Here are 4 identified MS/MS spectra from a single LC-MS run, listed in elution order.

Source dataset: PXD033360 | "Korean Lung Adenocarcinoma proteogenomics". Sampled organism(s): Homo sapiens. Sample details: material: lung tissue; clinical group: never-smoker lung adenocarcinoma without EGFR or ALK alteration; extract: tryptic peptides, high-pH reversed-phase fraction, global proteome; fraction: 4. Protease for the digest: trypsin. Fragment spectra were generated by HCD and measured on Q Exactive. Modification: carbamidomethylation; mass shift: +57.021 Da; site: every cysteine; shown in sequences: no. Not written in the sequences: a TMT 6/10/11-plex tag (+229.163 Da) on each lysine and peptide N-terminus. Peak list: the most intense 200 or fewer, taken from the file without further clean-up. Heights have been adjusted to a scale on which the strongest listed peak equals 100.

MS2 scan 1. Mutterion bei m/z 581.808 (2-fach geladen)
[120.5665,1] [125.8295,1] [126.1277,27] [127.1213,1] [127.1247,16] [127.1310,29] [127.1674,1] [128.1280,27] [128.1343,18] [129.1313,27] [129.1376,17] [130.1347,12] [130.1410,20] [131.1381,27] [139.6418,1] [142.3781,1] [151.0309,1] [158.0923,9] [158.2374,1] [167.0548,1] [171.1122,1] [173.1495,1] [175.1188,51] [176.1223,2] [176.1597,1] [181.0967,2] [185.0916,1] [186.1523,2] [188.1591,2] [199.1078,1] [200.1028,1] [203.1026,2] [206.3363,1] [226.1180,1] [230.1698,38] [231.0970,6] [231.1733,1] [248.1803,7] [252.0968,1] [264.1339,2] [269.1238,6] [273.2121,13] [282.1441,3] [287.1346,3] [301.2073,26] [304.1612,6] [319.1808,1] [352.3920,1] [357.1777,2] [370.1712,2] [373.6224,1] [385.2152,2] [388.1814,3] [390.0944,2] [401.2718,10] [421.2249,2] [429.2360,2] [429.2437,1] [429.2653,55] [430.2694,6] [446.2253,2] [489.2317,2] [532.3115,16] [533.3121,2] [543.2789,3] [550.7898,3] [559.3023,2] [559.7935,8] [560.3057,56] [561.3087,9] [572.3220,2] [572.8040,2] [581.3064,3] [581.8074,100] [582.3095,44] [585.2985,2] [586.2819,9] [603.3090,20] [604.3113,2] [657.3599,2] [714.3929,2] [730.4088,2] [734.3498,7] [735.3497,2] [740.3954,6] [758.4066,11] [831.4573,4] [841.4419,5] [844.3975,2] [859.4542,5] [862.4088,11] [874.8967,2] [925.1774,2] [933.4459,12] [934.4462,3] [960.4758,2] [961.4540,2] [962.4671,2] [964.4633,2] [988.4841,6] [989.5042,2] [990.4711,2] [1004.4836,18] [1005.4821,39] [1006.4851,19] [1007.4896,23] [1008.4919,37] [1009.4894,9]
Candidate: AQMPTTER
Assignment confidence: 99%
Calculated monoisotopic mass: 1161.6015 Da | Intensity explained: 75% | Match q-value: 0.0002
Peak identities: prec²⁺ = 581.81, b3 = 560.31, b2 = 429.27, y1 = 175.12, prec²⁺+i = 582.31, cleaved tag = 230.17, reporter ion = 127.13, reporter ion = 129.13, reporter ion = 126.13, reporter ion = 128.13, reporter ion = 131.14, b1 = 301.21, y5 = 603.31, reporter ion = 130.14, reporter ion = 128.13, reporter ion = 129.14, a3 = 532.31, reporter ion = 127.12, a1 = 273.21, reporter ion = 130.13, y7 = 862.41, b5 = 758.41, a2 = 401.27, y5-NH3 = 586.28, y1-NH3 = 158.09, b3+i = 561.31, y6 = 734.35, int. TE = 231.10, b5-H2O = 740.40, b2+i = 430.27, y2 = 304.16, b6-H2O = 841.44, b6 = 859.45, a6 = 831.46, b3-NH3 = 543.28, y3-NH3 = 388.18, y2-NH3 = 287.13, y6+i = 735.35, y1+i = 176.12, y7-H2O = 844.40, a5 = 730.41, prec-H2O²⁺ = 572.80, b4 = 657.36, y5+i = 604.31, int. TT = 203.10, int. PT-H2O = 181.10, a3+i = 533.31, y5-H2O = 585.30, y4-NH3 = 489.23, int. PT = 199.11, cleaved tag+i = 231.17, int. PT-CO = 171.11, int. TT-H2O = 185.09, reporter ion = 127.12

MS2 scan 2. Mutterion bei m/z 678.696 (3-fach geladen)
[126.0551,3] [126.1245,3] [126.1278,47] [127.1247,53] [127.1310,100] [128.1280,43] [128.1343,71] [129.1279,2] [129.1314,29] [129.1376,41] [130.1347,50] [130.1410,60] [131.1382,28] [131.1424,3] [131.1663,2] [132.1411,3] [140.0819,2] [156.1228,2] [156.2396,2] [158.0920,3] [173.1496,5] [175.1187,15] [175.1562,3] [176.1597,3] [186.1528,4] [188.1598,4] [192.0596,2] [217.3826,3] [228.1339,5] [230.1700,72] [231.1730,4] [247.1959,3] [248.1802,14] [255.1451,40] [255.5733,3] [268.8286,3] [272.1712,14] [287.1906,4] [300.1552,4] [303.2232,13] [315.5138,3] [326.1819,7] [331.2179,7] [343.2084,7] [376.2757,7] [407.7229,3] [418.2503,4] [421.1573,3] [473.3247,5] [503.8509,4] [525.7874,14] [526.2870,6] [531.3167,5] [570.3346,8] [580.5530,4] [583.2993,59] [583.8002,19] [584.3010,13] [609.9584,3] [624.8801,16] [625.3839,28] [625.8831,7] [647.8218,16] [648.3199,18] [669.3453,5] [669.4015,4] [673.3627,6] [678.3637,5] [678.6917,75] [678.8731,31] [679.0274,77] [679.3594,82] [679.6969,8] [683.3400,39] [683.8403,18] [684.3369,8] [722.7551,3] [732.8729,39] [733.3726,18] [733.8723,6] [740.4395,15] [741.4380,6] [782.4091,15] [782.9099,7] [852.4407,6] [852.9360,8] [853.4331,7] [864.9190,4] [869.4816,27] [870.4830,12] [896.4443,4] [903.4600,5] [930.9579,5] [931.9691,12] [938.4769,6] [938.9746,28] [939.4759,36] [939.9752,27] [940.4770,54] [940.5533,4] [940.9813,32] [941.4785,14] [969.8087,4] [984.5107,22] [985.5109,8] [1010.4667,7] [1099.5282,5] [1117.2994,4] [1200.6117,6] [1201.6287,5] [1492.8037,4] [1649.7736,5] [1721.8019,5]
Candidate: TSCKDDEAVVQAPR
Assignment confidence: 99%
Calculated monoisotopic mass: 2033.0617 Da | Intensity explained: 75% | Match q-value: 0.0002
Peak identities: reporter ion = 127.13, prec³⁺+2i = 679.36, prec³⁺+i = 679.03, prec³⁺ = 678.69, cleaved tag = 230.17, reporter ion = 128.13, reporter ion = 130.14, b6²⁺ = 583.30, reporter ion = 127.12, reporter ion = 130.13, reporter ion = 126.13, reporter ion = 128.13, reporter ion = 129.14, y2-NH3 = 255.15, b8²⁺ = 683.34, b9²⁺ = 732.87, reporter ion = 129.13, reporter ion = 131.14, y8 = 869.48, y9 = 984.51, b6²⁺+i = 583.80, b9²⁺+i = 733.37, b7²⁺+i = 648.32, b8²⁺+i = 683.84, b7²⁺ = 647.82, y7 = 740.44, b10²⁺ = 782.41, y1 = 175.12, y2 = 272.17, b5²⁺ = 525.79, a1 = 303.22, b6²⁺+2i = 584.30, y8+i = 870.48, prec³⁺+3i = 679.70, y5 = 570.33, y9+i = 985.51, b8²⁺+2i = 684.34, y13²⁺+i = 852.94, b1 = 331.22, y3-NH3 = 326.18, y3 = 343.21, b10²⁺+i = 782.91, y13²⁺+2i = 853.43, y13²⁺ = 852.44, y7+i = 741.44, b5²⁺+i = 526.29, b9²⁺+2i = 733.87, y10 = 1099.53, int. VQ = 228.13, y6 = 669.40, cleaved tag+i = 231.17, int. EAV = 300.16, b2 = 418.25, reporter ion = 131.14, y1-NH3 = 158.09, reporter ion = 126.12, reporter ion+i = 132.14, reporter ion = 129.13

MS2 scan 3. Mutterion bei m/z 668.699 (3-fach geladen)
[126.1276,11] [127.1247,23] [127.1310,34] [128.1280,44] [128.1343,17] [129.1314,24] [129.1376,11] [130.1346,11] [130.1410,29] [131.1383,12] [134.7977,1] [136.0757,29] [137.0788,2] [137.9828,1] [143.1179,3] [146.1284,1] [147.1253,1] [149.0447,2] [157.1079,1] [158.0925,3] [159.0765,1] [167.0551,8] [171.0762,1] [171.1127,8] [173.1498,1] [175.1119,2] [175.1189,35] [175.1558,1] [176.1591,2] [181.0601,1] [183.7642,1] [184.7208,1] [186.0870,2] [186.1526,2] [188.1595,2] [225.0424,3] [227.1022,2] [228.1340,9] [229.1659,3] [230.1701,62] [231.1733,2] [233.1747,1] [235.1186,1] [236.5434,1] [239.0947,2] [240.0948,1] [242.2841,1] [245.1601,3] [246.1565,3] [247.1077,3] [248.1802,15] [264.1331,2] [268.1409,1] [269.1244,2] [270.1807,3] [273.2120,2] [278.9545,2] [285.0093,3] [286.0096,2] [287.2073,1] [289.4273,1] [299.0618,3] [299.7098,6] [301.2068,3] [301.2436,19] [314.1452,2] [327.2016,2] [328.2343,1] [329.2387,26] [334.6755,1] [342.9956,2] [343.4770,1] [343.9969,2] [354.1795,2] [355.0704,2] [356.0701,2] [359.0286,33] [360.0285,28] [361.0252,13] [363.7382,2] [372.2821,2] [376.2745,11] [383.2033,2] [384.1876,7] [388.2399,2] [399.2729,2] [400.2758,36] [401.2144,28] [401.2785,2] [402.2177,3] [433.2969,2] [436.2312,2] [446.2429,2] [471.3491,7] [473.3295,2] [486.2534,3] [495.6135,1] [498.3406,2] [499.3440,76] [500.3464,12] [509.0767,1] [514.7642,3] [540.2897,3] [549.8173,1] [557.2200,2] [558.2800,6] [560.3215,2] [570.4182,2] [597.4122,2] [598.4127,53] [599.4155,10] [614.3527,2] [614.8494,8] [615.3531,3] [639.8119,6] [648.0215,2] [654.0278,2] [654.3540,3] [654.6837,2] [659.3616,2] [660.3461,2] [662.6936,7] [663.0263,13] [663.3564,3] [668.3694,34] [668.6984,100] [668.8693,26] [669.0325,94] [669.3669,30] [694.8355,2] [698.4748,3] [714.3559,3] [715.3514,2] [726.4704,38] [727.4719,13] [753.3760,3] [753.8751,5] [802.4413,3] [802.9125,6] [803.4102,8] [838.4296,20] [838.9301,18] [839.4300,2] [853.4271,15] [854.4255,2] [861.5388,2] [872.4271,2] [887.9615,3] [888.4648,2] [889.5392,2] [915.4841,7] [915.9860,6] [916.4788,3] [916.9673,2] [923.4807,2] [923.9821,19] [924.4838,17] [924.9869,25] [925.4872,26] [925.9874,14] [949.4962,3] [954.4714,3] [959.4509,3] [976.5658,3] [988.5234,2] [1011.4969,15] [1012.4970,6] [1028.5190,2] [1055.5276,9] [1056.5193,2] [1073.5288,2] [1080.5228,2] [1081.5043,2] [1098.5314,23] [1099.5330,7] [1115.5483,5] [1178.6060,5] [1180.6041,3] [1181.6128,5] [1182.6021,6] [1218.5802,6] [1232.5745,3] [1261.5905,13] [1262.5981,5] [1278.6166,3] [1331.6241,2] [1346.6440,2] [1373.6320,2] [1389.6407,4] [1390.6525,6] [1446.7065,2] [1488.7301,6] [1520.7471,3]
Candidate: VAVVQYSGTGQQRPER
Assignment confidence: 99%
Calculated monoisotopic mass: 2003.0751 Da | Intensity explained: 71% | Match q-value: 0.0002
Peak identities: prec³⁺ = 668.70, prec³⁺+i = 669.03, b3 = 499.34, cleaved tag = 230.17, b4 = 598.41, reporter ion = 128.13, b5 = 726.47, b2 = 400.28, y1 = 175.12, reporter ion = 127.13, prec³⁺+2i = 669.37, Y immonium = 136.08, reporter ion = 130.14, y3 = 401.21, b1 = 329.24, reporter ion = 129.13, y10-NH3 = 1098.53, reporter ion = 127.12, y15²⁺ = 838.43, a1 = 301.24, y15²⁺+i = 838.93, reporter ion = 128.13, y9-NH3 = 1011.50, y7-NH3 = 853.43, b5+i = 727.47, prec-NH3³⁺ = 663.03, y11-NH3 = 1261.59, b3+i = 500.35, reporter ion = 131.14, reporter ion = 130.13, reporter ion = 129.14, reporter ion = 126.13, b4+i = 599.42, int. VQ = 228.13, y14²⁺+i = 803.41, int. AV = 171.11, a3 = 471.35, b15²⁺ = 915.48, prec-H2O³⁺ = 662.69, y3-NH3 = 384.19, y10-NH3+i = 1099.53, y14²⁺ = 802.91, b15²⁺+i = 915.99, y9-NH3+i = 1012.50, y10²⁺ = 558.28, y12-NH3+i = 1390.65, y13-NH3 = 1488.73, y11²⁺ = 639.81, y10 = 1115.55, y11-NH3+i = 1262.60, y13²⁺+i = 753.88, y12-NH3 = 1389.64, prec-NH3³⁺+i = 663.36, a5 = 698.47, b13²⁺ = 802.44, y13²⁺ = 753.38, y8²⁺ = 486.25, y9²⁺ = 514.76, y11 = 1278.62, y8-NH3 = 954.47, int. AVV = 270.18, y3+i = 402.22, y1-NH3 = 158.09, int. AV-CO = 143.12, b7 = 976.57, y4-NH3 = 540.29, int. PE = 227.10, a2 = 372.28, cleaved tag+i = 231.17, y9 = 1028.52, y3-H2O = 383.20, b2+i = 401.28, y7-NH3+i = 854.43, y12-H2O²⁺ = 694.84, a4 = 570.42, int. GQ = 186.09, a6 = 861.54, b6 = 889.54, int. GQQ = 314.15, int. VVQ = 327.20, y15²⁺+2i = 839.43, Y immonium+i = 137.08, y5-NH3²⁺ = 334.68, y1-H2O = 157.11, int. GT = 159.08

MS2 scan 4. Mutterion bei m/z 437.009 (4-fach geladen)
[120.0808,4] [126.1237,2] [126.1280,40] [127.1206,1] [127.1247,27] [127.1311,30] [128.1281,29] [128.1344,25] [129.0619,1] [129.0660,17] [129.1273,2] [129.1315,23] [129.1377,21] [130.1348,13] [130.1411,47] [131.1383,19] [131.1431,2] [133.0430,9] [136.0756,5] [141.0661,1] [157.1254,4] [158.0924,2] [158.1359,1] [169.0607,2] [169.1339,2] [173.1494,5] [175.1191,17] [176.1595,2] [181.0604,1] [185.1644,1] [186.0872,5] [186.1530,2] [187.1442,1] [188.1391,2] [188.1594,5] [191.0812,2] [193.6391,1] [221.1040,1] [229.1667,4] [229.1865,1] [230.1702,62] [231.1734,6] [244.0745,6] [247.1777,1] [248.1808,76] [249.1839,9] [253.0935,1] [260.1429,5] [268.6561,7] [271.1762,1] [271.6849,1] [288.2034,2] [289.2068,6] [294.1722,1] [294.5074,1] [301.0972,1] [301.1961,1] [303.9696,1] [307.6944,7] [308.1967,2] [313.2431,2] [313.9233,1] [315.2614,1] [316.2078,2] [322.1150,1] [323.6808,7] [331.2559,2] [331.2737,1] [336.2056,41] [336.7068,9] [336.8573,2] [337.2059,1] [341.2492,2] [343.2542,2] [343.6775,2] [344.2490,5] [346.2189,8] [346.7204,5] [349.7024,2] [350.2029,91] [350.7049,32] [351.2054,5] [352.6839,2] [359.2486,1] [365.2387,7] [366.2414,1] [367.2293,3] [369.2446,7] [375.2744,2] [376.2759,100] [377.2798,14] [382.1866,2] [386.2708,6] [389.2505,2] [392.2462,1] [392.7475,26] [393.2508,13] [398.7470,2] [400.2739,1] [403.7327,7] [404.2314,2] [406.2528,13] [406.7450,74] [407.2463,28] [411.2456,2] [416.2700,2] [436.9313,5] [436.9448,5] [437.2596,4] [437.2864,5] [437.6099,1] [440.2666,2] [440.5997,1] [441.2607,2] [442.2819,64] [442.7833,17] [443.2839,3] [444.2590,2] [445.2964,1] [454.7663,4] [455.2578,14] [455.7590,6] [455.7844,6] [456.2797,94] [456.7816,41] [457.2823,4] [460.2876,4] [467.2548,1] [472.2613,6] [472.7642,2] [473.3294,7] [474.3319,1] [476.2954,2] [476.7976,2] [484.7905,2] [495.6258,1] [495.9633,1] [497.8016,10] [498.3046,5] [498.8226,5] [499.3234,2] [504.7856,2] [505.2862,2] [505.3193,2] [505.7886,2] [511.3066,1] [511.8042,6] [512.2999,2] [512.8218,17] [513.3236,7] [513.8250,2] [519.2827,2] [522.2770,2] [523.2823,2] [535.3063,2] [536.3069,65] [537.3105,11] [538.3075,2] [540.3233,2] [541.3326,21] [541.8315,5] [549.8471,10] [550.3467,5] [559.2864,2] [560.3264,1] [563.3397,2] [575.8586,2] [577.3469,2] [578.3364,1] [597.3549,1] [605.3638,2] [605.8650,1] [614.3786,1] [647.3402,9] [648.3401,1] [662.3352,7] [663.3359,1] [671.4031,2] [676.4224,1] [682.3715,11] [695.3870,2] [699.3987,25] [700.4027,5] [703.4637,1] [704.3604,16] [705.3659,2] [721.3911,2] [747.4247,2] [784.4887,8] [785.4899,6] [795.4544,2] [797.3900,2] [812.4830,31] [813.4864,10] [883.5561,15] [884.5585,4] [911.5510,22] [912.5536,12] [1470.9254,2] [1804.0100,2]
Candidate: RPSEIVIGQCK
Assignment confidence: 99%
Calculated monoisotopic mass: 1744.0071 Da | Intensity explained: 64% | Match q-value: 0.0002
Peak identities: y1 = 376.28, b6²⁺ = 456.28, b4²⁺ = 350.20, b5²⁺ = 406.75, y2 = 536.31, cleaved tag = 230.17, reporter ion = 130.14, b6²⁺+i = 456.78, reporter ion = 126.13, b4²⁺+i = 350.70, b5 = 812.48, reporter ion = 127.13, reporter ion = 128.13, b5²⁺+i = 407.25, reporter ion = 127.12, reporter ion = 128.13, b4 = 699.40, reporter ion = 129.13, b6 = 911.55, b8²⁺ = 541.33, reporter ion = 129.14, reporter ion = 131.14, b7²⁺ = 512.82, y4-NH3 = 704.36, a6 = 883.56, y1+i = 377.28, reporter ion = 130.13, b6+i = 912.55, b4-NH3 = 682.37, y2+i = 537.31, b5+i = 813.49, C(cam) immonium = 133.04, y3-NH3 = 647.34, a5 = 784.49, b7²⁺+i = 513.32, y2²⁺ = 268.66, b1 = 386.27, a5+i = 785.49, cleaved tag+i = 231.17, b4+i = 700.40, b8²⁺+i = 541.83, int. GQ = 186.09, b4²⁺+2i = 351.21, y2-NH3²⁺ = 260.14, b6²⁺+2i = 457.28, a6+i = 884.56, a4 = 671.40, b5-NH3 = 795.45, int. GQ-CO = 158.09, y4-NH3²⁺ = 352.68, b9²⁺ = 605.36, y4-NH3+i = 705.37, reporter ion = 131.14, y2-NH3 = 519.28, reporter ion = 126.12, b7²⁺+2i = 513.83, y4 = 721.39, reporter ion = 129.13, y3-NH3+i = 648.34, b1²⁺ = 193.64, b9²⁺+i = 605.87, y1-NH3 = 359.25, reporter ion = 127.12